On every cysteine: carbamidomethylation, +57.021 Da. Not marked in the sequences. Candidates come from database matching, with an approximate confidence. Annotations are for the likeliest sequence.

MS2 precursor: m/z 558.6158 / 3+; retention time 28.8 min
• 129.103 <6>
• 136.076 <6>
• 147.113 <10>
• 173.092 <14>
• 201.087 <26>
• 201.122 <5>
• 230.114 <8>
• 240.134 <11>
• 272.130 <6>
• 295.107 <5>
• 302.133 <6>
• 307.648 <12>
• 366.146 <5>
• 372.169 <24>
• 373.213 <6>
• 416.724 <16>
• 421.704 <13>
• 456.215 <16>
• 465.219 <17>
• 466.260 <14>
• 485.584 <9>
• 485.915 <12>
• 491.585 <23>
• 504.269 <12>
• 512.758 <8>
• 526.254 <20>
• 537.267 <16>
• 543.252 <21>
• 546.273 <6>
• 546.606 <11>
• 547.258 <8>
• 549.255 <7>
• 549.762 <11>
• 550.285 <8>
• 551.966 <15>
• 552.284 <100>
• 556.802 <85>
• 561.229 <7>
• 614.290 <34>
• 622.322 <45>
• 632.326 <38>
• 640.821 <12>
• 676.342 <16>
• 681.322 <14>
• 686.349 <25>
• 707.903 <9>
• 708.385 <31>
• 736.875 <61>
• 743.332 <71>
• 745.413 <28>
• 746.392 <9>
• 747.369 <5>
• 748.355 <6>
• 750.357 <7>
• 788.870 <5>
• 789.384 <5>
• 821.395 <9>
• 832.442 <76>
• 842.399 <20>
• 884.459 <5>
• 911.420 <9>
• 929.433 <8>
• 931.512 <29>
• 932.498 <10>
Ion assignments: 129.103 -> y1-H2O; 147.113 -> y1; 173.092 -> internal AE-CO; 201.087 -> internal AE; 201.122 -> internal SL; 272.130 -> b4++; 307.648 -> b5++; 372.169 -> b6++; 373.213 -> y6++; 416.724 -> y7++; 421.704 -> b7++; 456.215 -> b8-H2O++; 465.219 -> b8++; 466.260 -> y8++; 504.269 -> y4; 512.758 -> b9-H2O++; 543.252 -> b4; 614.290 -> b5; 632.326 -> y5; 743.332 -> b6; 745.413 -> y6; 832.442 -> y7; 842.399 -> b7; 911.420 -> b8-H2O; 929.433 -> b8; 931.512 -> y8
Peptide candidates: {"REEQAEVSLQDEIK": "99%"}
Error: -0.7 ppm; Intensity explained: 45%; Backbone bonds with an ion: 8 of 13; Order not fixed by the main ion series: R1-Q4, D11-I13

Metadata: MS2 fragmentation method: HCD. The peptides are synthetic standards.